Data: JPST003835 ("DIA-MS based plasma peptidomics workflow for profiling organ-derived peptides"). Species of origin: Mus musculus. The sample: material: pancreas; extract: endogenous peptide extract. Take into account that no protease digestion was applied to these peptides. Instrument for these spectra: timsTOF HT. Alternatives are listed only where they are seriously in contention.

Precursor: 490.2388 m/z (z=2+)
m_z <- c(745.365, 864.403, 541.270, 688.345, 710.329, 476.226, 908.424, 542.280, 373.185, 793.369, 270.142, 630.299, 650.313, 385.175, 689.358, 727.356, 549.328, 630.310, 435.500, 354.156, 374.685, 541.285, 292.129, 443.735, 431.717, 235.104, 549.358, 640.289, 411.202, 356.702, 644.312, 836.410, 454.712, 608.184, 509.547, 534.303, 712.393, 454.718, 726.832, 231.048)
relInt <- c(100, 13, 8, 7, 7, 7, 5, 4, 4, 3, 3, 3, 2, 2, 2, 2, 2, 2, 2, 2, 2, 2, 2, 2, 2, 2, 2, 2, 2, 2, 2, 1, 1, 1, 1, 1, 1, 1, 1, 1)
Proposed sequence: AYGFRDPGP [99%]
Elemental formula: C45H62N12O13
Calculated monoisotopic mass: 978.4559 Da
Mass error: +7.3 ppm
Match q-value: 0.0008
Protein: Chromogranin-A (Chga, P26339)
Residues: 392-400
Species: Mus musculus
Neutral mass: 978.463 Da
Order taken from the database: P7-G8
Identified fragments: 270.14: y3; 385.18: y4; 541.27: y5; 688.35: y6; 745.37: y7; 373.19: y7++; 908.42: y8; 454.72: y8++; 235.10: b2; 292.13: b3; 710.33: b6; 864.40: b8; 727.36: y7-H2O; 836.41: a8; 476.23: internal GFRD